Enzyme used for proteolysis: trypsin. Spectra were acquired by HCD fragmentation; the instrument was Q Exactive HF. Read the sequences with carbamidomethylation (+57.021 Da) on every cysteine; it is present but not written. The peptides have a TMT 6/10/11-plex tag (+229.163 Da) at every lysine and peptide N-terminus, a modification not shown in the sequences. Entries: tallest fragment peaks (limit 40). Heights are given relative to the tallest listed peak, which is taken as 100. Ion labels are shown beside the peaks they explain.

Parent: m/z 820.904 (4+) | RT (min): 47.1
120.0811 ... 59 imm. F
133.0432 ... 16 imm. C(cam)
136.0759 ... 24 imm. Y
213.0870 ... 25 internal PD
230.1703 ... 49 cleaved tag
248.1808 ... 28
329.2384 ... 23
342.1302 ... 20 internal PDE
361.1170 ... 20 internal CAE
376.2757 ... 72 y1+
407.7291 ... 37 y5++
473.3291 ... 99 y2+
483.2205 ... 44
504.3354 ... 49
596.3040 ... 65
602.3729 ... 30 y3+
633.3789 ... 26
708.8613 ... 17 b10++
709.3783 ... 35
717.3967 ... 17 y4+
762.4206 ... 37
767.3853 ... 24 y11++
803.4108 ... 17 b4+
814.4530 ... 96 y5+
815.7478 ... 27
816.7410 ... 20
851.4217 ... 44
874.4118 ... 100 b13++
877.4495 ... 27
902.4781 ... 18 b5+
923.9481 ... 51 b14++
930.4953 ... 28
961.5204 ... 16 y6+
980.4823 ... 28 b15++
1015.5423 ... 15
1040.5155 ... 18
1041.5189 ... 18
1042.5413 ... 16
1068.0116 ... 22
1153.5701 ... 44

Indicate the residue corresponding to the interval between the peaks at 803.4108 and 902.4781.
It works out to 99.0673, which fits valine (V) (residue mass 99.0684).

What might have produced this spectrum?
LCYHVLGTDQSEDVLCAEFPDEPK - 99%

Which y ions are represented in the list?
y1, y2, y3, y4, y5, y6 and y11.

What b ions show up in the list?
b4, b5, b10, b13, b14 and b15.

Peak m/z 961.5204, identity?
The ion at m/z 961.5204 is y6+, corresponding to the last 6 residues (FPDEPK), charge 1+.

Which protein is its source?
Prolyl endopeptidase (Prep, O70196), residues 210 to 233.